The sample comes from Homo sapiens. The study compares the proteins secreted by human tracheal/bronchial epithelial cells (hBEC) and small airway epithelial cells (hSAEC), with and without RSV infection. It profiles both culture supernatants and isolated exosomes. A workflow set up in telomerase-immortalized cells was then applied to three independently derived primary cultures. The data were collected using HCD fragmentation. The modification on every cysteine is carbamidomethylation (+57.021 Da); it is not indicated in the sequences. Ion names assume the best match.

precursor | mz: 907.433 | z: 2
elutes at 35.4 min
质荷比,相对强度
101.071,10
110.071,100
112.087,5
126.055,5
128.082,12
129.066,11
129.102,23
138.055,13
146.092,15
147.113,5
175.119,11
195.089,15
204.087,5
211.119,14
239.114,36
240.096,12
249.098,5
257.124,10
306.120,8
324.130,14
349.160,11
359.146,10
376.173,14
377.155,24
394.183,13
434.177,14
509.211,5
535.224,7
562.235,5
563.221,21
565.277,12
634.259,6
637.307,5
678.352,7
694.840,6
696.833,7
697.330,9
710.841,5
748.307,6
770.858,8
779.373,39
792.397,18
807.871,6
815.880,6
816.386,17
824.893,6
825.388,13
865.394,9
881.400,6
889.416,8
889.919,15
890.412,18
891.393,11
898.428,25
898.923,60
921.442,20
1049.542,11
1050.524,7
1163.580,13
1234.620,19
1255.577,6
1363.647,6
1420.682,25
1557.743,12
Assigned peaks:
y4: 565.277
y5 +I: 678.352
y6 +N: 792.397
y7 +E: 921.442
y8 +K: 1049.542
y9 +N: 1163.580
y10 +A: 1234.620
y11 +E: 1363.647
y12 +G: 1420.682
y12^2: 710.841
y13 +H: 1557.743
y13^2: 779.373
b2 +QQ: 257.124
b3 +H: 394.183
b14^2: 824.893
y13-NH3^2: 770.858
b2-H2O: 239.114
b2-NH3: 240.096
b3-H2O: 376.173
b3-NH3: 377.155
b4-NH3: 434.177
b5-H2O: 562.235
b5-NH3: 563.221
b6-NH3: 634.259
b7-NH3: 748.307
b12-NH3^2: 694.840
b14-H2O^2: 815.880
b14-NH3^2: 816.386
a1: 101.071
prec-H2O^2: 898.428
prec-NH3^2: 898.923
int. HG: 195.089
int. HGE-H2O: 306.120
int. HGE: 324.130
imm(H): 110.071
imm(R-NH3): 112.087
Suggested sequence: QQHGEANKENIRQDF 0.99
Calculated mass: 1812.8503 Da | Matched intensity: 70% | Bond coverage: 11 of 14 | Protein: Pre-mRNA-splicing factor SPF27 (BCAS2, O75934) | Protein positions: 211-225 | Species: Homo sapiens